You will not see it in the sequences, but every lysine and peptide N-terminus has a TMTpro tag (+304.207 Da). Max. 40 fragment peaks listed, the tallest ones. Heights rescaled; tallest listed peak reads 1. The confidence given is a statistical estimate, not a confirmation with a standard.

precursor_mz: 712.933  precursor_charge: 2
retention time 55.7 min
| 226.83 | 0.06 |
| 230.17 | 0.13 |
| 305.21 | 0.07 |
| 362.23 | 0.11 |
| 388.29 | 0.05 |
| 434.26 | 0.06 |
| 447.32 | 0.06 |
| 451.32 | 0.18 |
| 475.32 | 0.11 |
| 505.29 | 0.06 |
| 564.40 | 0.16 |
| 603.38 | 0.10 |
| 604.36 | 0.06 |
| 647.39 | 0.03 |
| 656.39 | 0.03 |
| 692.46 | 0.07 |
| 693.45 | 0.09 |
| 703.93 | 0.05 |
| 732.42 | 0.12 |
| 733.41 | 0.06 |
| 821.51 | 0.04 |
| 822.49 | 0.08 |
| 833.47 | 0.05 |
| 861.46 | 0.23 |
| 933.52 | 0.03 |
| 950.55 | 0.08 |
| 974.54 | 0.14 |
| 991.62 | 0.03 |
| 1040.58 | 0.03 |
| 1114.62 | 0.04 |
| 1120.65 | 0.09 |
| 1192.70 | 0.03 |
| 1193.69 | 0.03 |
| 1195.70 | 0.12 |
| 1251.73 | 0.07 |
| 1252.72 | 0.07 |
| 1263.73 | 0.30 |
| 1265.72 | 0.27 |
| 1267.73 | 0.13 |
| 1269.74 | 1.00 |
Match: EAVEGAKL (confident, 99%)
Mods: only the fixed ones | Calculated mass: 1423.8532 Da | Bonds covered: 6 of 7 | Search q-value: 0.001
Assignments:
y2 564.40
y4 692.46
y5 821.51
y7 991.62
b1 434.26
b2 505.29
b3 604.36
b4 733.41
b6 861.46
b7++ 647.39
a6 833.47
precursor-H2O++ 703.93
tag ion 305.21

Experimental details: The proteins were cleaved with trypsin. MS used: Orbitrap Fusion Lumos.